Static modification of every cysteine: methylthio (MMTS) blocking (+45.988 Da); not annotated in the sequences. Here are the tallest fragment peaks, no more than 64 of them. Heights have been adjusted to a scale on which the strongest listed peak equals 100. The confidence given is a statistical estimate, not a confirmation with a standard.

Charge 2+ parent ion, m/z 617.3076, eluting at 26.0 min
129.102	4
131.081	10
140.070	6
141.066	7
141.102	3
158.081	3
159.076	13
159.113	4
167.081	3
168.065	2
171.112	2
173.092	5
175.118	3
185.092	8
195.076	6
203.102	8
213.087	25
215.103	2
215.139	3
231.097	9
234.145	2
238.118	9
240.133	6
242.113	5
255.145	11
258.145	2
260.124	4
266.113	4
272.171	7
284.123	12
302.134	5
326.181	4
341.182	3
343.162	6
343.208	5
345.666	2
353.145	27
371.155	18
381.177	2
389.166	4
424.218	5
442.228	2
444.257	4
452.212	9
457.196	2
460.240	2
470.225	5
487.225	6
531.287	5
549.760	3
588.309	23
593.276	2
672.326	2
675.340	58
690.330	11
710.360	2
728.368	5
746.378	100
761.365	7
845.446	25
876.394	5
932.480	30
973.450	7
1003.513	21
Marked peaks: y1 (175.118), y2 (272.171), y3 (343.208), y4 (444.257), y5 (531.287), y6 (588.309), y7 (675.340), y8 (746.378), y9 (845.446), y10 (932.480), y11 (1003.513), b2 (231.097), b3 (302.134), b4 (389.166), y2-NH3 (255.145), y3-NH3 (326.181), y8-H2O (728.368), b2-H2O (213.087), b3-H2O (284.123), b4-H2O (371.155), b5-H2O (470.225), a2 (203.102), int AS-CO (131.081), int AS-H2O (141.066), int AS (159.076), int VA (171.112), int TA (173.092), int ASV-H2O (240.133), int TAS-H2O (242.113), int ASV (258.145), int TAS (260.124)
Shortlist:
- ETASVASGSTAPR (near certain)
Monoisotopic mass: 1232.5997 Da; Error: +0.8 ppm; Bond coverage: 11 of 12; Protein match: EF-hand domain-containing protein (AXG93_4620s1440, A0A176VWZ9); Position in protein: 130-142; Neutral mass: 1232.601 Da

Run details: The sample analysed here came from Marchantia polymorpha. Digested with trypsin. How were the spectra acquired? On Orbitrap Exploris 480, using HCD.